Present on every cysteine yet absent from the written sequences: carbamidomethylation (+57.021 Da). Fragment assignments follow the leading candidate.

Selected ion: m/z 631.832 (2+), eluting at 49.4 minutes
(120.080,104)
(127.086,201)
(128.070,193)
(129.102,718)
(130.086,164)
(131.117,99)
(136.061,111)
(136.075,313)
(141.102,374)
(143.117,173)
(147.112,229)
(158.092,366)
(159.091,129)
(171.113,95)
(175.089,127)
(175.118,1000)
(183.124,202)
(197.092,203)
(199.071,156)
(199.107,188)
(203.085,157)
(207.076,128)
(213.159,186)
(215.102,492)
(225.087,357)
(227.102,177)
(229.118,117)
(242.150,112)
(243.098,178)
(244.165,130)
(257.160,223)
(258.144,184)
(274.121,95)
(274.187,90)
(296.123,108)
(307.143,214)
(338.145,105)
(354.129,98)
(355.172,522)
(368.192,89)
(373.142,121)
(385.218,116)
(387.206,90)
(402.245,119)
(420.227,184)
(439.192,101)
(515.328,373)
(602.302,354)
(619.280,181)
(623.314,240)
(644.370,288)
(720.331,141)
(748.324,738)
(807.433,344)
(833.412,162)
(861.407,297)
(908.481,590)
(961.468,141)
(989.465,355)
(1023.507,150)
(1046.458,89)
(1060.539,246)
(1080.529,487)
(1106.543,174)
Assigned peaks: {"y1 +R": 175.118, "y2 +V": 274.187, "y3 +Q": 402.245, "y4 +L": 515.328, "y5 +E": 644.370, "y6 +Y": 807.433, "y7 +T": 908.481, "y8 +D": 1023.507, "y9 +G": 1080.529, "b1 +[Delta:H(2)C(2)]-R": 183.124, "b3 +GD": 355.172, "b5 +TY": 619.280, "b6 +E": 748.324, "b7 +L": 861.407, "b8 +Q": 989.465, "y1-17": 158.092, "y2-17": 257.160, "y3-17": 385.218, "b3-17": 338.145, "b4-17": 439.192, "a6": 720.331, "a7": 833.412, "a8": 961.468, "prec-17^2+": 623.314, "int(LQ)": 242.150, "imm Y": 136.075}
Candidates: {"[Delta:H(2)C(2)]-RGDTYELQVR": "90%"}
Mods: an acetaldehyde adduct on the N-terminus
Theoretical neutral mass: 1261.6415 Da
Intensity explained: 52%
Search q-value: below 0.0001
Protein match: Dolichyl-diphosphooligosaccharide--protein glycosyltransferase subunit MAGT1 (MAGT1, Q9H0U3)
Position in protein: 150-159
Neutral mass: 1261.649 Da

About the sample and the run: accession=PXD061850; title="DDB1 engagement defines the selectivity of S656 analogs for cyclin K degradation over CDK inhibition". This sample is of Homo sapiens origin. The study characterises S656, a molecular glue degrader that drives CRL4-dependent degradation of cyclin K, found in a phenotypic screen of primary acute myeloid leukemia specimens. Whole-proteome mass spectrometry compared OCI-AML5 cells treated for 5 hours with 8 µM S656 or DMSO vehicle in biological triplicate. Protease: trypsin. Run on Q Exactive HF, fragmented with HCD.